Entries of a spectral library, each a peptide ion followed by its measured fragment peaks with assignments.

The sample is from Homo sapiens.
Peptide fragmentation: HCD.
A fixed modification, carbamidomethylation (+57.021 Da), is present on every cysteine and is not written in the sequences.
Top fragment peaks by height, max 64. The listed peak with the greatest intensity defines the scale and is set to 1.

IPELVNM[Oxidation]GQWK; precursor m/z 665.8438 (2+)
102.06  0.027 immonium E
110.07  0.039
120.08  0.165
129.10  0.168 y1-H2O
130.09  0.131 y1-NH3
132.08  0.021
136.08  0.131
144.43  0.025
147.11  0.180 y1
159.09  0.048 immonium W
173.13  0.029
183.11  0.030
183.15  0.116 a2
185.16  0.027
187.11  0.027
193.23  0.104
199.11  0.120 internal PE-CO
200.14  0.038
211.14  0.115 b2
227.10  0.258 internal PE
333.19  0.099 y2
340.19  0.252 b3
414.66  0.025
439.25  0.090 internal PELV
498.23  0.024
518.27  0.046 y4
551.77  0.028 y9-H2O^2+
573.78  0.030
577.30  0.223 y10-CH4SO^2+
600.30  0.038 y10-H2O^2+
600.79  0.034 y10-NH3^2+
609.31  1.000 y10^2+
633.85  0.047 prec-CH4SO^2+
634.34  0.031
657.82  0.026
715.35  0.060 y6-CH4SO
747.40  0.042
779.36  0.217 y6
814.42  0.097 y7-CH4SO
841.50  0.030
878.42  0.241 y7
927.51  0.097 y8-CH4SO
991.50  0.254 y8
1056.56  0.057 y9-CH4SO
1102.53  0.044 y9-H2O
1120.55  0.252 y9
1217.60  0.113 y10
Probability correct: 99%

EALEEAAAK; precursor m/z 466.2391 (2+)
110.07  0.055
129.10  0.156 y1-H2O
130.09  0.078 y1-NH3
133.09  0.033
143.08  0.020 internal AA
147.11  0.168 y1
155.08  0.169
157.13  0.045 internal AL-CO
166.06  0.017
171.11  0.020
173.09  0.211 a2
183.08  0.152 b2-H2O
185.13  0.015 internal AL
200.14  0.046 y2-H2O
201.09  0.167 b2
215.14  0.118 internal LE-CO
218.15  0.267 y2
237.13  0.067
241.08  0.054 internal EE-H2O
243.13  0.234 internal LE
253.11  0.020
254.11  0.020 internal EAA-H2O
259.09  0.062 internal EE
262.15  0.017
268.16  0.096
272.12  0.061 internal EAA
281.10  0.016
289.19  0.229 y3
296.16  0.140 b3-H2O
297.16  0.016
312.12  0.124 internal EEA-H2O
325.13  0.058
330.13  0.073 internal EEA
336.20  0.036
355.16  0.017
357.19  0.063 y7-H2O^2+
360.22  0.342 y4
364.94  0.016
366.20  0.110 y7^2+
372.18  0.051 internal LEE
383.15  0.076
401.17  0.047 internal EEAA
407.24  0.016
425.20  0.046 b4-H2O
431.19  0.074
441.24  0.014
443.21  0.019 b4
444.21  0.014
454.19  0.028
471.25  0.115 y5-H2O
472.20  0.032
489.27  0.684 y5
508.25  0.015
514.25  0.037
554.24  0.036 b5-H2O
582.29  0.020
585.29  0.018
600.30  0.338 y6-H2O
607.31  0.045
618.31  1.000 y6
625.28  0.016 b6-H2O
713.37  0.018
731.39  0.378 y7
802.43  0.053 y8
Probability correct: 99%

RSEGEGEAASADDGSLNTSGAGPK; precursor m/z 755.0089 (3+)
187.07  0.105 internal EG
189.09  0.157 internal TS
217.08  0.244 internal SE
236.10  0.475
244.17  0.129 y2
272.17  0.425
274.10  0.272 internal SEG
301.19  0.269 y3
389.13  0.076 internal SADD
408.68  0.088 b8^2+
429.25  0.319 y5
444.20  0.133 b9^2+
460.16  0.080
488.22  0.086
514.23  0.093 b11-H2O^2+
516.28  0.384 y6
542.74  0.079
572.32  0.263
617.33  0.380 y7
629.25  0.092 b13-H2O^2+
643.27  0.094
682.95  0.154
683.28  0.252
688.95  0.755
713.35  0.113 y8-H2O
714.35  0.275 y8-NH3
716.27  0.256
722.28  0.385
731.37  1.000 y8
736.30  0.122
743.34  0.125
745.31  0.660 b7
749.27  0.089
766.86  0.083
786.19  0.085
791.32  0.120
800.32  0.248
800.84  0.119
802.39  0.123
816.35  0.747 b8
823.80  0.086
837.91  0.103
838.41  0.242
844.46  0.536 y9
853.33  0.076
859.39  0.092 a9
864.85  0.095
887.38  0.692 b9
888.39  0.266
915.37  0.343
915.88  0.464
930.93  0.116
931.48  0.329 y10
956.41  0.094 b10-H2O
966.37  0.115
974.41  0.117 b10
975.37  0.091
988.50  0.546 y11
1023.97  0.105
1045.47  0.213 b11
1103.55  0.147 y12
1104.54  0.219
1218.57  0.359 y13
1402.58  0.085
Probability correct: 99%

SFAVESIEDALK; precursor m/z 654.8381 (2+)
101.07  0.018
102.06  0.015 immonium E
120.08  0.150 immonium F
129.07  0.012
129.10  0.043 y1-H2O
130.09  0.029 y1-NH3
136.08  0.011
143.12  0.149 internal AV-CO
144.08  0.018
147.11  0.074 y1
162.09  0.047
171.11  0.089 internal AV
173.13  0.020 internal SI-CO
191.12  0.015 internal FA-CO
199.07  0.014 internal ES-H2O
201.12  0.040 internal SI
207.11  1.000 a2
217.08  0.017 internal ES
219.11  0.027 internal FA
229.12  0.036 internal VE
235.11  0.746 b2
257.12  0.019
260.20  0.045 y2
261.12  0.023
288.14  0.017 b3-H2O
300.15  0.028 internal AVE
306.14  0.643 b3
312.16  0.022 internal ESI-H2O
316.11  0.025 internal EDA
316.15  0.014 internal VES
330.17  0.012 internal ESI
331.23  0.085 y3
357.25  0.023
369.18  0.021
377.22  0.060 a4
387.19  0.023 internal AVES
405.21  0.049 b4
429.19  0.022
435.19  0.019
445.20  0.014
446.26  0.090 y4
447.27  0.014
488.25  0.014
498.22  0.034
516.23  0.032
556.22  0.018
557.30  0.012 y5-H2O
574.23  0.013
575.30  0.110 y5
596.39  0.013
611.30  0.017
627.26  0.032
629.31  0.014
645.27  0.025
688.39  0.078 y6
726.33  0.013
744.34  0.021
775.42  0.287 y7
815.38  0.015
886.45  0.086 y8-H2O
904.46  0.469 y8
1003.53  0.250 y9
1056.56  0.019 y10-H2O
1074.57  0.311 y10
Probability correct: 99%